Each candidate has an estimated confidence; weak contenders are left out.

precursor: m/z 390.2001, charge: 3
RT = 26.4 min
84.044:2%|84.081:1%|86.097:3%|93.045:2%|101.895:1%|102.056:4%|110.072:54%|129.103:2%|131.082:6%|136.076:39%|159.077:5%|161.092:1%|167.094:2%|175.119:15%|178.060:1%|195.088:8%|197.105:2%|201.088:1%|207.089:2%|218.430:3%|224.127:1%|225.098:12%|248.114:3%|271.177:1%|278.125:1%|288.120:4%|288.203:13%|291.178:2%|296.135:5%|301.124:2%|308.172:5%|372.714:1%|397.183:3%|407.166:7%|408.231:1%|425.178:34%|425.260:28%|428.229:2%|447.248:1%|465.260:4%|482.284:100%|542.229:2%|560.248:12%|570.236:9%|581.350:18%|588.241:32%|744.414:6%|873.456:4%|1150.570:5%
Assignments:
m/z 482.284: y4
m/z 110.072: imm(H)
m/z 136.076: imm(Y)
m/z 425.178: b4
m/z 588.241: b5
m/z 425.260: y3
m/z 581.350: y5
m/z 175.119: y1
m/z 288.203: y2
m/z 225.098: b2
m/z 560.248: a5
m/z 570.236: b5-H2O
m/z 195.088: int. GH
m/z 407.166: b4-H2O
m/z 744.414: y6
m/z 131.082: int. SA-CO
m/z 159.077: int. SA
m/z 296.135: b3
m/z 308.172: int. GHL
m/z 873.456: y7
m/z 465.260: y4-NH3
m/z 102.056: imm(E)
m/z 288.120: int. SAE
m/z 397.183: a4
m/z 86.097: imm(L/I)
m/z 84.044: imm(E-H2O)
m/z 207.089: b2-H2O
m/z 197.105: a2
m/z 167.094: int. GH-CO
m/z 428.229: y7-H2O 2+
m/z 291.178: y5 2+
m/z 408.231: y3-NH3
m/z 278.125: b3-H2O
m/z 271.177: y2-NH3
m/z 372.714: y6 2+
m/z 201.088: int. AE
Sequence: HSAEYVGHLR
Confidence in the match: 0.99
Monoisotopic mass: 1167.5785 Da; Precursor error: -0.0 ppm; Share of listed intensity explained: 94%; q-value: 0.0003; From protein: Protein deacetylase HDAC6 (HDAC6, Q9UBN7); Protein positions: 540-549; Species: Homo sapiens; Stretches of unproven order: H1-S2

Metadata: Organism of origin: Homo sapiens. Sample conditions: extract: MHC class I immunoprecipitated peptides. No protease was used to prepare these peptides. The mass spectrometer was orbitrap.